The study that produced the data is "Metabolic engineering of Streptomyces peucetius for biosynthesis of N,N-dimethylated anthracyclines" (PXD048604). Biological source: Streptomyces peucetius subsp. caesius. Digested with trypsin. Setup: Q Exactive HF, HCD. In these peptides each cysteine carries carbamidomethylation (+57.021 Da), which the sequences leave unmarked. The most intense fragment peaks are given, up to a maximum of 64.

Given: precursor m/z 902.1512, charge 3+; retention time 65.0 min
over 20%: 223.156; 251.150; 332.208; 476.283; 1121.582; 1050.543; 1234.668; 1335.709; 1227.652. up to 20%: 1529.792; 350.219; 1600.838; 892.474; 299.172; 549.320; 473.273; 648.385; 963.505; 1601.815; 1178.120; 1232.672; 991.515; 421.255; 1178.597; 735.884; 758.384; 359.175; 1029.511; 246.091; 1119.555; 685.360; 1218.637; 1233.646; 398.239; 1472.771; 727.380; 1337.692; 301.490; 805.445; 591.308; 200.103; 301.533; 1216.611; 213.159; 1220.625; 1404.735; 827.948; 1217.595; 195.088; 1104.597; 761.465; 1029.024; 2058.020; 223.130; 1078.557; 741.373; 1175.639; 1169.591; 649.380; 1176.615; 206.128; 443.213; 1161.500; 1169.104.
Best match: HIVAQVIDDIAGHTLASASTLDTSIR
Confidence: 99%
Modifications: none
Monoisotopic mass: 2703.4192 Da
Precursor mass error: +4.7 ppm
Share of listed intensity explained: 84%
Protein match: Large ribosomal subunit protein uL18 (rplR, A0ABY6IA56)
Species: Streptomyces peucetius
Observed mass: 2703.432 Da
Stretches of unproven order: H1-I2, T20-L21, T23-R26
Peak identities:
- 195.088: int. GH
- 200.103: int. AQ
- 213.159: int. IV
- 223.156: a_2
- 251.150: b_2
- 299.172: int. VAQ
- 332.208: b_3-18
- 350.219: b_3
- 398.239: int. VAQV
- 421.255: b_4
- 443.213: int. VIDD
- 476.283: y_4
- 549.320: b_5
- 591.308: y_5
- 648.385: b_6
- 685.360: b_13^2+
- 727.380: b_14-17^2+
- 735.884: b_14^2+
- 761.465: b_7
- 805.445: y_7
- 827.948: b_16^2+
- 892.474: y_8
- 963.505: y_9
- 991.515: b_9
- 1029.024: y_20^2+
- 1050.543: y_10
- 1078.557: y_21^2+
- 1104.597: b_10
- 1121.582: y_11
- 1169.104: y_23-18^2+
- 1169.591: y_23-17^2+
- 1175.639: b_11
- 1178.120: y_23^2+
- 1218.637: y_24-18^2+
- 1227.652: y_24^2+
- 1232.672: b_12
- 1234.668: y_12
- 1335.709: y_13
- 1472.771: y_14
- 1529.792: y_15
- 1600.838: y_16